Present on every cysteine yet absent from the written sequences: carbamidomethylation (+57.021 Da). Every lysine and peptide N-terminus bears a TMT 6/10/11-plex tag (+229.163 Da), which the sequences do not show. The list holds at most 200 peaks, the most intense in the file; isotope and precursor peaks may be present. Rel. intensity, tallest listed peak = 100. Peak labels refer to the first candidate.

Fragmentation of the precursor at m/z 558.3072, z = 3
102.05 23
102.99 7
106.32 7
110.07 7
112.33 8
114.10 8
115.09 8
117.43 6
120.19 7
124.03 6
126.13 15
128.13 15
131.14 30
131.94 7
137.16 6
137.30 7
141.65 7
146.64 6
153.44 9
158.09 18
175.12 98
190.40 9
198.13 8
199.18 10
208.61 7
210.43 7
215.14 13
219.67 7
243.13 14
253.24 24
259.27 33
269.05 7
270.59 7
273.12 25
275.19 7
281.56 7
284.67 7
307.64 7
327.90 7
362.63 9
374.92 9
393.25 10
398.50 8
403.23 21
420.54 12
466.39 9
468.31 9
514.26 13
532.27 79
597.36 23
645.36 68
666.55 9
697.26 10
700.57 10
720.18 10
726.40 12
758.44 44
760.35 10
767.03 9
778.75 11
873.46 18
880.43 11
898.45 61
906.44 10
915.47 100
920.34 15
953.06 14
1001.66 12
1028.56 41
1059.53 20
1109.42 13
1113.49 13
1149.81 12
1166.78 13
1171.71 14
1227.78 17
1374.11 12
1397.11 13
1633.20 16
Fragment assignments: 102.05 is immonium E; 126.13 is reporter; 128.13 is reporter; 131.14 is reporter; 158.09 is y1-NH3; 175.12 is y1; 215.14 is int. LE-CO; 243.13 is int. LE; 273.12 is y2-NH3; 403.23 is y3; 468.31 is b2-NH3; 514.26 is y4-H2O; 532.27 is y4; 597.36 is b3-NH3; 645.36 is y5; 726.40 is b4-NH3; 758.44 is y6; 898.45 is b6-NH3; 915.47 is b6; 1028.56 is b7; 1059.53 is y9
Proposed sequence: RVEEGDLLEIDR
Confidence: 99%
Modifications: only the fixed ones
Chemical formula: C68[13C]4H122N19[15N]O25
Calculated monoisotopic mass: 1671.8995 Da
Error: +0.2 ppm
Matched intensity: 56%
Bonds covered: 6 of 11
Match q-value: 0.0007

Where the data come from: Taxon: Mytilus galloprovincialis. Sample conditions: run type: fraction series; material: gills; mixed conditions: control, solvent control (acetone) and TDCPP 10 µg/L at 7 and 28 days; extract: high pH reversed-phase peptide fraction; fraction: fraction 1. Cleavage enzyme: trypsin. Instrument = LTQ Orbitrap Elite.